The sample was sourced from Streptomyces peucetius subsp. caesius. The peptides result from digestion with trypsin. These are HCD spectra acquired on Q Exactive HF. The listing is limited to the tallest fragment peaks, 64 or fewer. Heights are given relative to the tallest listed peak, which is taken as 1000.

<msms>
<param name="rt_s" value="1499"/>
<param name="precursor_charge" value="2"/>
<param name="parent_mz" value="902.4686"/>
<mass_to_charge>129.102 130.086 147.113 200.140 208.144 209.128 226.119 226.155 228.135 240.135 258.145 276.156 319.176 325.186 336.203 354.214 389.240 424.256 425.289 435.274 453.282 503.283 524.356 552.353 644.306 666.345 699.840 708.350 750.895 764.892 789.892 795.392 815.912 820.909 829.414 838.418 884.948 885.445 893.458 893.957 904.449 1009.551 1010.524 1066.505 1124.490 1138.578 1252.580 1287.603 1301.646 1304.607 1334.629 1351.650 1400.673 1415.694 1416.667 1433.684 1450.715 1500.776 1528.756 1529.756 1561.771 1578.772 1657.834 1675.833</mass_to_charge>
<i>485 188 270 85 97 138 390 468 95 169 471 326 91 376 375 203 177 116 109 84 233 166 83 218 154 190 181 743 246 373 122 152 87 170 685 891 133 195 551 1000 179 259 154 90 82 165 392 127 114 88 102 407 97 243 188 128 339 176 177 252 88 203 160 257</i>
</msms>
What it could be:
* KPQVVGERDEYNIEK (0.99)
Modifications: none; Formula: C78H126N22O27; Matched intensity: 81%; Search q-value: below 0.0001
Matched peaks: 129.102 -> y1-H2O, 130.086 -> y1-NH3, 147.113 -> y1, 200.140 -> internal-QV-CO, 208.144 -> b2-H2O, 209.128 -> b2-NH3, 226.119 -> internal-PQ, 226.155 -> b2, 228.135 -> internal-QV, 258.145 -> y2-H2O, 276.156 -> y2, 325.186 -> internal-PQV, 336.203 -> b3-H2O, 354.214 -> b3, 389.240 -> y3, 424.256 -> internal-PQVV, 425.289 -> a4, 435.274 -> b4-H2O, 453.282 -> b4, 503.283 -> y4, 524.356 -> a5, 552.353 -> b5, 666.345 -> y5, 699.840 -> b12-NH3(2+), 708.350 -> b12(2+), 764.892 -> b13(2+), 789.892 -> y13(2+), 795.392 -> y6, 829.414 -> b14(2+), 838.418 -> y14(2+), 893.458 -> precursor-H2O(2+), 893.957 -> precursor-NH3(2+), 1009.551 -> b9, 1138.578 -> b10, 1252.580 -> y10, 1301.646 -> b11, 1334.629 -> y11-NH3, 1351.650 -> y11, 1415.694 -> b12, 1433.684 -> y12-NH3, 1450.715 -> y12, 1578.772 -> y13, 1657.834 -> b14, 1675.833 -> y14